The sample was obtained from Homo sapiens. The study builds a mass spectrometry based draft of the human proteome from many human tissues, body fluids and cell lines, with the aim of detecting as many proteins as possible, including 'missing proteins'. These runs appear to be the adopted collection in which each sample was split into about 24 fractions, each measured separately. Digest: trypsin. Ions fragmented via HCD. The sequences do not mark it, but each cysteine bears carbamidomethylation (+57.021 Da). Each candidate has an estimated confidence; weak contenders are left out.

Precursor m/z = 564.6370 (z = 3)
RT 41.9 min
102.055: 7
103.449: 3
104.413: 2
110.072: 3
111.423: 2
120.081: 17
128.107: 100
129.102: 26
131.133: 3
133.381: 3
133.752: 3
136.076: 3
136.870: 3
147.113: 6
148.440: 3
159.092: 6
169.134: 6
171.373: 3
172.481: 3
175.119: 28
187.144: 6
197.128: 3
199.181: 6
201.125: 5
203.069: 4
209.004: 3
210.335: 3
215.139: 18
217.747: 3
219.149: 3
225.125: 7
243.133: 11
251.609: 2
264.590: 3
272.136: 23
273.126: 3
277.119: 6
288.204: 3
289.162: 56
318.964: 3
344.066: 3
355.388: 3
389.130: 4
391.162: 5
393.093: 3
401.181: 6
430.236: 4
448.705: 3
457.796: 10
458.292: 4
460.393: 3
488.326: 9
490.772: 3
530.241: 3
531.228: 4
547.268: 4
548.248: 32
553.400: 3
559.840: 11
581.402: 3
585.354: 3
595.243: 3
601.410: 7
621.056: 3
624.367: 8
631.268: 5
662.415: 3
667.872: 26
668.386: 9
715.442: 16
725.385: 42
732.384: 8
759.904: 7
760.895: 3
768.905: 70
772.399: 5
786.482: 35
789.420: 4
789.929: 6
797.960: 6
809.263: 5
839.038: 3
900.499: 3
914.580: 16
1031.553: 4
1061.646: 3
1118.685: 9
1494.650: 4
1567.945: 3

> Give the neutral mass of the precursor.
It is 1690.889 Da, since (m/z − 1.00728) × 3 gives that value.

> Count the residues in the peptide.
A total of 15 residues.

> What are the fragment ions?
y1 = 175.119, y2 = 288.204, y4 = 488.326, y5 = 601.410, y6 = 715.442, y7 = 786.482, y8 = 914.580, y8^2+ = 457.796, y9 = 1061.646, y10 = 1118.685, y10^2+ = 559.840, y11^2+ = 624.367, y12^2+ = 667.872, y13^2+ = 725.385, y14^2+ = 768.905, b2 = 243.133, b6 = 631.268, y14-H2O^2+ = 759.904, b2-H2O = 225.125, a1 = 128.107, a2 = 215.139, int. LS = 201.125, int. DSEG = 389.130, imm(E) = 102.055, imm(F) = 120.081

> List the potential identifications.
[Acetyl]-ISDSEGFKANLSLLR, probability 0.99

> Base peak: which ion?
The ion observed at m/z 128.107 is a1. It represents the first residue (I), charge 1+, minus CO.

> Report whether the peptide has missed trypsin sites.
Missed cleavage count: 1; located after K8.

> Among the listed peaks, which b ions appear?
b2 and b6.